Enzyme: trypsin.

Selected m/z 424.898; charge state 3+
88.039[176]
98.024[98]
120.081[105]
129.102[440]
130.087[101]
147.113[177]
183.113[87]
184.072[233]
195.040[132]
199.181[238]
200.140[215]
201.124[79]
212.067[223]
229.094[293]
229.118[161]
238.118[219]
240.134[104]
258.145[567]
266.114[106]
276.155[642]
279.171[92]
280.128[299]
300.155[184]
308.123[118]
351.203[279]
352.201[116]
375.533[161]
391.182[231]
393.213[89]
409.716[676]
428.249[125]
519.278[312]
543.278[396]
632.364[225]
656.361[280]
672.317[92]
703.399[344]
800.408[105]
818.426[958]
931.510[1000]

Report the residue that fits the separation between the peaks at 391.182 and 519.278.
A residue mass of 128.095, that of lysine (K), matches the observed gap of 128.096.

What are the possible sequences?
NNIIDALKDEK (99%)

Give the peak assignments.
88.04 (immonium D), 129.10 (y1-H2O), 130.09 (y1-NH3), 147.11 (y1), 201.12 (int. ID-CO), 212.07 (b2-NH3), 229.09 (b2), 229.12 (int. ID), 258.15 (y2-H2O), 276.16 (y2), 300.16 (int. IDA), 352.20 (y6++), 391.18 (y3), 409.72 (y7++), 428.25 (int. DALK), 519.28 (y4), 632.36 (y5), 703.40 (y6), 800.41 (y7-H2O), 818.43 (y7), 931.51 (y8)

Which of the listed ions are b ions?
b2.

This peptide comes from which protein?
Uncharacterized protein (SMACR_08735, A0A8S9A002), residues 47 to 57.

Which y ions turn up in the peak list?
y1, y2, y3, y4, y5, y6, y7 and y8.